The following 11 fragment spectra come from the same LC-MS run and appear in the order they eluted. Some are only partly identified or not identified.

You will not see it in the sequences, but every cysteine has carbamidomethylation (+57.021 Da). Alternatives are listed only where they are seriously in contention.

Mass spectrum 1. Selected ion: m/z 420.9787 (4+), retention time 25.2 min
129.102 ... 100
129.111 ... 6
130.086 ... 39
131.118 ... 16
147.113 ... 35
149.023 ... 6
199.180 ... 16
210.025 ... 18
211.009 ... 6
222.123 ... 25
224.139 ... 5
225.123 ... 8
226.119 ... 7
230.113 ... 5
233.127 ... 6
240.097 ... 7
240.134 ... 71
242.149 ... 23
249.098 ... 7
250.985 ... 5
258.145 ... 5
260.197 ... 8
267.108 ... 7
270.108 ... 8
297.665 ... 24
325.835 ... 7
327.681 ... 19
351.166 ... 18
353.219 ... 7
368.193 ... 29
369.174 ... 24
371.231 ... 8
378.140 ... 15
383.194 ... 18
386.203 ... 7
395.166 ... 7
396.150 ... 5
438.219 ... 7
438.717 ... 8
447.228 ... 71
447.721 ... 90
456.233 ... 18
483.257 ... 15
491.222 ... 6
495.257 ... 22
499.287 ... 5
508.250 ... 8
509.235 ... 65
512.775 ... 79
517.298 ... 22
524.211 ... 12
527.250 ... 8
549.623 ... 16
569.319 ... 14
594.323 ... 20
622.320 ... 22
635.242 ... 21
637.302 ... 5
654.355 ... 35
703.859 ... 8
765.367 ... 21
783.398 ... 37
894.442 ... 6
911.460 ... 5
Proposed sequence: EKERILQEHEQIK at M+1 - 0.90
What each peak is:
- 129.102: y1-H2O
- 130.086: y1-NH3
- 147.113: y1
- 240.134: b2-H2O
- 242.149: internal-LQ
- 249.098: internal-EH-H2O
- 258.145: b2
- 260.197: y2
- 267.108: internal-EH
- 327.681: y5(2+)
- 369.174: b3-H2O
- 371.231: y3-NH3
- 378.140: internal-EHE-H2O
- 383.194: y6-H2O(2+)
- 395.166: internal-QEH
- 396.150: internal-EHE
- 447.228: y7-H2O(2+)
- 447.721: y7-NH3(2+)
- 456.233: y7(2+)
- 499.287: y4-H2O
- 508.250: internal-LQEH
- 512.775: y8(2+)
- 517.298: y4
- 524.211: internal-QEHE
- 569.319: y9(2+)
- 654.355: y5
- 783.398: y6
- 911.460: y7

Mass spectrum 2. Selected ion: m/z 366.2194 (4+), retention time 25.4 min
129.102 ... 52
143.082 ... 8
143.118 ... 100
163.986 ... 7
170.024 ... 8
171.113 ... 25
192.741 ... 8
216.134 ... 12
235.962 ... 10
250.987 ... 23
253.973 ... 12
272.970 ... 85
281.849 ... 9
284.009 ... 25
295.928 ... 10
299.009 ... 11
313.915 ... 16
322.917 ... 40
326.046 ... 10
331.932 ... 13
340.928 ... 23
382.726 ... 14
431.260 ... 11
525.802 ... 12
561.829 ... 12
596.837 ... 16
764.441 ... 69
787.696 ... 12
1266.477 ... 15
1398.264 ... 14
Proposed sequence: VAVAAASKPHVE(+14.02)IR - 0.40
What each peak is:
- 143.118: a2
- 171.113: b2
- 216.134: y3(2+)
- 382.726: y6(2+)
- 431.260: y3
- 525.802: y9(2+)
- 596.837: y11(2+)
- 764.441: y6

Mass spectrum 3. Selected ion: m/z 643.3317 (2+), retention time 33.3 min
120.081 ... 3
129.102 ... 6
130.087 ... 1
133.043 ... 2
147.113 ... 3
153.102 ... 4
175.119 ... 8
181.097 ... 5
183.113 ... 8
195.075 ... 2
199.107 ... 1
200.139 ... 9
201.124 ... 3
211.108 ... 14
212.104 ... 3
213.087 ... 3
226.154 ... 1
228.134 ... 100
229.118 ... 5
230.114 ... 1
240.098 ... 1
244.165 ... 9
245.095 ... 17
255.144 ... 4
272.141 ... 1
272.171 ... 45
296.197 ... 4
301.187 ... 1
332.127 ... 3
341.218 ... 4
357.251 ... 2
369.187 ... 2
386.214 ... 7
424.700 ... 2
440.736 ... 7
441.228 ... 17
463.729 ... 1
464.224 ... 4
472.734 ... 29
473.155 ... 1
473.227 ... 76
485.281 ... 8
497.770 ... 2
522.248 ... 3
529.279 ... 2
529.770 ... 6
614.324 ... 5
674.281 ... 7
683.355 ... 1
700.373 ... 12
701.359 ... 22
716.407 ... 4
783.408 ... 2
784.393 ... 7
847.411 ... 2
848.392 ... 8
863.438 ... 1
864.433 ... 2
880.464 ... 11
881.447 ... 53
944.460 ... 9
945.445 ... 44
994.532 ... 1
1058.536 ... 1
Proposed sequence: LNIPM(+15.99)SQ(+0.98)VNPR - 0.99
What each peak is:
- 175.119: y1
- 200.139: a2
- 201.124: internal-Q(+0.98)V-CO
- 211.108: b2-NH3
- 212.104: internal-NP
- 228.134: b2
- 229.118: internal-Q(+0.98)V
- 245.095: internal-PM(+15.99)
- 255.144: y2-NH3
- 272.171: y2
- 332.127: internal-PM(+15.99)S
- 341.218: b3
- 369.187: y3-NH3
- 386.214: y3
- 424.700: y7(2+)
- 441.228: y8-CH4SO(2+)
- 464.224: y8-H2O(2+)
- 473.227: y8(2+)
- 485.281: y4
- 497.770: y9-CH4SO(2+)
- 529.770: y9(2+)
- 614.324: y5
- 674.281: internal-PM(+15.99)SQ(+0.98)VN
- 701.359: y6
- 784.393: y7-CH4SO
- 848.392: y7
- 881.447: y8-CH4SO
- 945.445: y8
- 994.532: y9-CH4SO
- 1058.536: y9

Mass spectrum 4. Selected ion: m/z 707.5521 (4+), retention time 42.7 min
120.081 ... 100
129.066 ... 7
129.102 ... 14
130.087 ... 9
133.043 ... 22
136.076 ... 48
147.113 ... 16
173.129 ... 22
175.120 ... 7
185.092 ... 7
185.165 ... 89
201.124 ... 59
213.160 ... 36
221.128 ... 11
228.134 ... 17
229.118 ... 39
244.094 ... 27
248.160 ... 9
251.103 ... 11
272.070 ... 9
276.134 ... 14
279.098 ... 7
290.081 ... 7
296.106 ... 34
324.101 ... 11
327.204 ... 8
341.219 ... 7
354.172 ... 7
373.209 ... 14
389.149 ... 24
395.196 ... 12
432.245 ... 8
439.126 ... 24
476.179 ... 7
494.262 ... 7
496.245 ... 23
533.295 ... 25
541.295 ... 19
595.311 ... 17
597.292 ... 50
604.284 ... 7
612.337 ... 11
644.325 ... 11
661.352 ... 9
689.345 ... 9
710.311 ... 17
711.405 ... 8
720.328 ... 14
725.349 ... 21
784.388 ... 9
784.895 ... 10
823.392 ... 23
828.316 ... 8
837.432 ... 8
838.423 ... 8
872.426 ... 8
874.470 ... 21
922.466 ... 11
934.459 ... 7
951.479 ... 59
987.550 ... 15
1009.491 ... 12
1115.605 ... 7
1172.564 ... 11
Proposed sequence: VECYDYDNDGSHDLIGTFQTTM(+15.99)TK at M+1 - 0.90
What each peak is:
- 120.081: imm(F)
- 129.102: y1-H2O
- 130.087: y1-NH3
- 133.043: imm(C(cam))
- 136.076: imm(Y)
- 147.113: y1
- 201.124: a2
- 229.118: b2
- 248.160: y2
- 354.172: y6-H2O(2+)
- 389.149: b3
- 395.196: y3
- 432.245: y4-CH4SO
- 439.126: internal-CYD
- 496.245: y4
- 533.295: y5-CH4SO
- 597.292: y5
- 661.352: y6-CH4SO
- 725.349: y6
- 872.426: y7

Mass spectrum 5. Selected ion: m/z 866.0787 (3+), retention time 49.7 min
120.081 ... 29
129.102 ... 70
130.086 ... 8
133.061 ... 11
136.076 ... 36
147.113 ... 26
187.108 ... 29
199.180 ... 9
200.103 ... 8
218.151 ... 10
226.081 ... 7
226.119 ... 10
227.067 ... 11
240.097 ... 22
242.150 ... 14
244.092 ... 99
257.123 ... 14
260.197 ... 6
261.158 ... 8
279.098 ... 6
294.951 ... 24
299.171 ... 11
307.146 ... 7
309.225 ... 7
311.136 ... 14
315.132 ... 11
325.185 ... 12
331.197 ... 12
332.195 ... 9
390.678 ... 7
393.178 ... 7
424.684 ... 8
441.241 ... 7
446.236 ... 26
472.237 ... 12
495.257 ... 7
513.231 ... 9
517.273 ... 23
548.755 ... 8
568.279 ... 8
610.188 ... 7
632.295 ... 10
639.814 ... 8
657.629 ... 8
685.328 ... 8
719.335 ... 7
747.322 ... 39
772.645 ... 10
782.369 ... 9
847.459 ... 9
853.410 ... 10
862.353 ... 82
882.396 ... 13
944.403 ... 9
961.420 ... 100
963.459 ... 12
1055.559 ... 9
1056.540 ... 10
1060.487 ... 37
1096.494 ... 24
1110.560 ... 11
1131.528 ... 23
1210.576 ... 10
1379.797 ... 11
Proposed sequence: DVKQ(+0.98)FYDQALQQAVVDDDANNAK - 0.90
What each peak is:
- 120.081: imm(F)
- 129.102: y1-H2O
- 130.086: y1-NH3
- 136.076: imm(Y)
- 147.113: y1
- 187.108: a2
- 200.103: internal-QA
- 218.151: y2
- 242.150: internal-LQ
- 244.092: internal-DQ
- 257.123: internal-QQ
- 279.098: internal-YD
- 299.171: internal-QAV
- 311.136: internal-FY
- 315.132: internal-DQA
- 325.185: b3-H2O
- 332.195: y3
- 446.236: y4
- 472.237: b4
- 513.231: b8(2+)
- 517.273: y5
- 548.755: b9(2+)
- 568.279: internal-KQ(+0.98)FY
- 632.295: y6
- 685.328: y13-H2O(2+)
- 747.322: y7
- 782.369: b6
- 862.353: y8
- 944.403: y9-NH3
- 961.420: y9
- 1060.487: y10
- 1096.494: b9
- 1131.528: y11

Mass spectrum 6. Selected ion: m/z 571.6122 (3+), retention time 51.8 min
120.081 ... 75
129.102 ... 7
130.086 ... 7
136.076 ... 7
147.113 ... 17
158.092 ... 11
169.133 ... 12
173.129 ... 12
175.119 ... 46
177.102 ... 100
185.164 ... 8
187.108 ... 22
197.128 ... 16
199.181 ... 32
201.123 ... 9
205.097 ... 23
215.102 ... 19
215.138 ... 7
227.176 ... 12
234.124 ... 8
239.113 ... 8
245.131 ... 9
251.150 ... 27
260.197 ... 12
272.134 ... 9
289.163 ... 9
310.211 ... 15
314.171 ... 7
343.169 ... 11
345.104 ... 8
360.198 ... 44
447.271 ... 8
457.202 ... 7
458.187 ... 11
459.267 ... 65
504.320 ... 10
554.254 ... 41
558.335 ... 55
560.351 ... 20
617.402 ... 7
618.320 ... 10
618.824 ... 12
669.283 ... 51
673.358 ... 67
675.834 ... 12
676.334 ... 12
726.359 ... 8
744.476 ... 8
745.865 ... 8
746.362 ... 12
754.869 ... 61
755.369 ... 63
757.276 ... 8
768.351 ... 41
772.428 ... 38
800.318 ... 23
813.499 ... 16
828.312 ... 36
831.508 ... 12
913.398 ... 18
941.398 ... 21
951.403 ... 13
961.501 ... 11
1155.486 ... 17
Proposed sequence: GFGTDEQAIVDVVANR with a sodium ion in place of a proton (+21.982 Da); the site is not settled - 0.90
What each peak is:
- 120.081: imm(F)
- 158.092: y1-NH3
- 175.119: y1
- 177.102: a2
- 187.108: internal-VD-CO
- 205.097: b2
- 215.102: internal-VD
- 234.124: a3
- 272.134: y2-NH3
- 289.163: y2
- 314.171: internal-VDV
- 343.169: y3-NH3
- 360.198: y3
- 459.267: y4
- 558.335: y5
- 618.320: y11(2+)
- 618.824: y11(2+) 13C
- 673.358: y6
- 675.834: y12(2+)
- 676.334: y12(2+) 13C
- 726.359: y13(2+)
- 745.865: y14-H2O(2+)
- 746.362: y14-NH3(2+)
- 754.869: y14(2+)
- 755.369: y14(2+) 13C
- 757.276: b7
- 772.428: y7
- 800.318: a8
- 828.312: b8
- 913.398: a9
- 941.398: b9
- 1155.486: b11

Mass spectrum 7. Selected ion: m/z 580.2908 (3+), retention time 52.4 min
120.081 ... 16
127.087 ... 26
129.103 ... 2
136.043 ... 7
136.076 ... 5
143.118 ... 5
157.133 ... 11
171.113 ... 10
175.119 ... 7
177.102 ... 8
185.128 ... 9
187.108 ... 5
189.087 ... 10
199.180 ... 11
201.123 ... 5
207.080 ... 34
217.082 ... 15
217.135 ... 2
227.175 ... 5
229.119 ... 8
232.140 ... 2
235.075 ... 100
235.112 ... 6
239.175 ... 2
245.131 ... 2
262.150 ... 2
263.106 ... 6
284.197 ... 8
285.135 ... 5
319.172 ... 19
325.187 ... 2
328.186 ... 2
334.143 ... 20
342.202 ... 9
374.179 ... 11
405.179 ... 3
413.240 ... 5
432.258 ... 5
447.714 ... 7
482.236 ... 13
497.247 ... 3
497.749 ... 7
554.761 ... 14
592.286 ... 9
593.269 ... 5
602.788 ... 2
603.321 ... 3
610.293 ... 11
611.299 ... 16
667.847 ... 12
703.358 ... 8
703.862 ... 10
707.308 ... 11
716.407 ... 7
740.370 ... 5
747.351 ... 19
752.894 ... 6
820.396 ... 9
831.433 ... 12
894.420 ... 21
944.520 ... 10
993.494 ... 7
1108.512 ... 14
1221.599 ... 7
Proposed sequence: AM(+31.99)VALIDVFHQYSGR - 0.90
What each peak is:
- 120.081: imm(F)
- 136.076: imm(Y)
- 143.118: internal-VA-CO
- 157.133: internal-AL-CO
- 171.113: internal-VA
- 175.119: y1
- 185.128: internal-AL
- 199.180: internal-LI-CO
- 201.123: internal-ID-CO
- 207.080: a2
- 227.175: internal-LI
- 229.119: internal-ID
- 232.140: y2
- 235.075: b2
- 235.112: internal-M(+31.99)V-CO
- 263.106: internal-M(+31.99)V
- 284.197: internal-VAL
- 285.135: internal-FH
- 319.172: y3
- 328.186: internal-IDV
- 334.143: b3
- 342.202: internal-LID
- 374.179: y6(2+)
- 405.179: b4
- 413.240: internal-ALID
- 447.714: y7(2+)
- 482.236: y4
- 497.247: y8(2+)
- 554.761: y9(2+)
- 592.286: y5-H2O
- 593.269: y5-NH3
- 602.788: y10-NH3(2+)
- 610.293: y5
- 611.299: y10(2+)
- 667.847: y11(2+)
- 703.358: y12(2+)
- 703.862: y12(2+) 13C
- 747.351: y6
- 752.894: y13(2+)
- 894.420: y7
- 993.494: y8
- 1108.512: y9
- 1221.599: y10

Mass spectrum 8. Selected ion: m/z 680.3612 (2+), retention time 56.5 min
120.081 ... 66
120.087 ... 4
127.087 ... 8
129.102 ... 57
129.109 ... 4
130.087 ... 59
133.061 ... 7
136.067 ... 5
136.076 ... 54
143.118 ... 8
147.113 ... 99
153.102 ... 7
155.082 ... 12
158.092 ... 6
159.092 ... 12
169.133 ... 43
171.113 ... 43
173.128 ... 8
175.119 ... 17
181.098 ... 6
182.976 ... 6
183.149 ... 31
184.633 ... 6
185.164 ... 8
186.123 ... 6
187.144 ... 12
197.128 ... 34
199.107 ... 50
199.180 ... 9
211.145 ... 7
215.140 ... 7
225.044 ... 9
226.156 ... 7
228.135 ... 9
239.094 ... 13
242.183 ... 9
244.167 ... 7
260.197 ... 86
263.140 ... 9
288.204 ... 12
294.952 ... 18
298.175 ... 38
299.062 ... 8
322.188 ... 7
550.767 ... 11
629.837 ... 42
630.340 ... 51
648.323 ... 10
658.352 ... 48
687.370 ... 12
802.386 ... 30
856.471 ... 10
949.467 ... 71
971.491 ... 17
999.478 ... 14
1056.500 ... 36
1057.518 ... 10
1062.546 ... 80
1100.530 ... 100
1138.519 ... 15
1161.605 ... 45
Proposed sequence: TPVLFDIYEIK plus a sodium ion in place of a proton (+21.982 Da), site not determined - 0.90
What each peak is:
- 120.081: imm(F)
- 129.102: y1-H2O
- 130.087: y1-NH3
- 136.076: imm(Y)
- 147.113: y1
- 169.133: internal-PV-CO
- 171.113: a2
- 181.098: b2-H2O
- 197.128: internal-PV
- 199.107: b2
- 260.197: y2
- 298.175: b3
- 629.837: y10(2+)
- 630.340: y10(2+) 13C
- 687.370: y5
- 949.467: y7
- 1062.546: y8
- 1100.530: b9
- 1161.605: y9

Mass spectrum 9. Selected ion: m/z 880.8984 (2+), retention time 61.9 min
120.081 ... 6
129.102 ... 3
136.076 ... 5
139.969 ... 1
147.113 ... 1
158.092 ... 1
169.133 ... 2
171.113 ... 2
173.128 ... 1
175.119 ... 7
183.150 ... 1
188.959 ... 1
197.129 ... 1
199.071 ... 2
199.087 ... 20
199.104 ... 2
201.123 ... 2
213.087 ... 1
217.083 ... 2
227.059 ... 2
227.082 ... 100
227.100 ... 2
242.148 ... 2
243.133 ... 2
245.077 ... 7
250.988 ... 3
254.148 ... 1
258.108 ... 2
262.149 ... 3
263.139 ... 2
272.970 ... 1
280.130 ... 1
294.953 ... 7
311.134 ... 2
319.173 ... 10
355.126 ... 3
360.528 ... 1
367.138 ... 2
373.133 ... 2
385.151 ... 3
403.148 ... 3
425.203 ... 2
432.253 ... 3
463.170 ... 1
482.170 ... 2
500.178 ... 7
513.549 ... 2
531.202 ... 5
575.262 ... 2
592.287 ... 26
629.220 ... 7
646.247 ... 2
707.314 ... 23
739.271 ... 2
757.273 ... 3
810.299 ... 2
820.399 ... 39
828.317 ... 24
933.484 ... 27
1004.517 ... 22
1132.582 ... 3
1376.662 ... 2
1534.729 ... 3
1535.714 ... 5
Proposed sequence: no peptide assigned

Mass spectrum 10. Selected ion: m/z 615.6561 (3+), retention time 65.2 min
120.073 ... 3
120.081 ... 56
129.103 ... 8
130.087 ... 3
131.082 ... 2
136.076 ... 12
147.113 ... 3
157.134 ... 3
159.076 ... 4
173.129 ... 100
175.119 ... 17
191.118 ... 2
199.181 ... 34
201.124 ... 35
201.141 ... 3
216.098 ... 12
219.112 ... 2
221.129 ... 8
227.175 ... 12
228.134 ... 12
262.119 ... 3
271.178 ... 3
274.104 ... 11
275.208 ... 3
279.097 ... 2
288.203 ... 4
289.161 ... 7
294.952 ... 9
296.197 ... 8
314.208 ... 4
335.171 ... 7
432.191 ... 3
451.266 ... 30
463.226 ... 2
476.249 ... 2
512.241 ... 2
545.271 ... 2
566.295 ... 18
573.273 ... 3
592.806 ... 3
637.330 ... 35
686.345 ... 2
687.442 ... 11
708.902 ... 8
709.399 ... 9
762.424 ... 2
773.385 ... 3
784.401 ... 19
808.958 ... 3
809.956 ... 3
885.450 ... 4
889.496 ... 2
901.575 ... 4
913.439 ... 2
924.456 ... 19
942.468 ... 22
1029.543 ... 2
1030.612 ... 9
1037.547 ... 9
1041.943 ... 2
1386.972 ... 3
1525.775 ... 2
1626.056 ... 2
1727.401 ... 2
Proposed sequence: SILNTGGFLGTFADYIR - 0.99
What each peak is:
- 120.081: imm(F)
- 131.082: internal-TG-CO
- 136.076: imm(Y)
- 159.076: internal-TG
- 173.129: a2
- 175.119: y1
- 191.118: internal-FA-CO
- 199.181: internal-IL-CO
- 201.124: b2
- 216.098: internal-NT
- 219.112: internal-FA
- 227.175: internal-IL
- 228.134: internal-LN
- 262.119: internal-GGF
- 271.178: y2-NH3
- 279.097: internal-DY
- 288.203: y2
- 296.197: b3-H2O
- 314.208: b3
- 451.266: y3
- 463.226: y8-NH3(2+)
- 566.295: y4
- 592.806: y10-H2O(2+)
- 637.330: y5
- 773.385: b8-NH3
- 784.401: y6
- 885.450: y7
- 924.456: y8-H2O
- 942.468: y8
- 1037.547: y9-H2O

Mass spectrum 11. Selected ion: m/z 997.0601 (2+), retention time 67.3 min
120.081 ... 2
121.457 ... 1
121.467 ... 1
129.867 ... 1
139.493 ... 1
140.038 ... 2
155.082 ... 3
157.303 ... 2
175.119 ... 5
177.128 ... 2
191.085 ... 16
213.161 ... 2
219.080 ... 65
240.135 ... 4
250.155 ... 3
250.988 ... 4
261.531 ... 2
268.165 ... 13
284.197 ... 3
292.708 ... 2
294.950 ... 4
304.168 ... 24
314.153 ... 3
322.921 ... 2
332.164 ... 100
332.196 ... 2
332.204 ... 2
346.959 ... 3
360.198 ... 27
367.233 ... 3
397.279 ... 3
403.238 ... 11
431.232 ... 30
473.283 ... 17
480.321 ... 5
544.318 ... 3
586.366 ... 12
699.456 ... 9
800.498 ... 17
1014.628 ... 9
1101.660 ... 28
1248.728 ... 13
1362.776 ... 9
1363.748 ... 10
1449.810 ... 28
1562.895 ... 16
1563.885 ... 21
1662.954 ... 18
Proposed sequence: M(+15.99)ALVLSNFSTLTLLLGQR - 0.99
What each peak is:
- 120.081: imm(F)
- 155.082: b2-CH4SO
- 175.119: y1
- 191.085: a2
- 213.161: internal-LV
- 219.080: b2
- 268.165: b3-CH4SO
- 284.197: internal-ALV
- 304.168: a3
- 314.153: b3-H2O
- 332.164: b3
- 360.198: y3
- 367.233: b4-CH4SO
- 397.279: internal-ALVL
- 403.238: a4
- 431.232: b4
- 473.283: y4
- 480.321: b5-CH4SO
- 544.318: b5
- 586.366: y5
- 699.456: y6
- 800.498: y7
- 1014.628: y9
- 1101.660: y10
- 1248.728: y11
- 1362.776: y12
- 1449.810: y13
- 1562.895: y14

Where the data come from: Species in the dataset: Homo sapiens and Mus musculus. The study develops and quality-controls protocols for separating extracellular vesicles from human and mouse brain tissue and from human cerebrospinal fluid, characterising them biophysically and by proteomics. This deposited run covers the proteome of extracellular vesicles isolated from human cerebrospinal fluid. Conditions of this sample: material: cerebrospinal fluid extracellular vesicles; extract: phosphatidylserine affinity capture (MagCapture), in-gel digestion. Proteins were cut into peptides with trypsin. Run on Q Exactive HF, fragmented with HCD.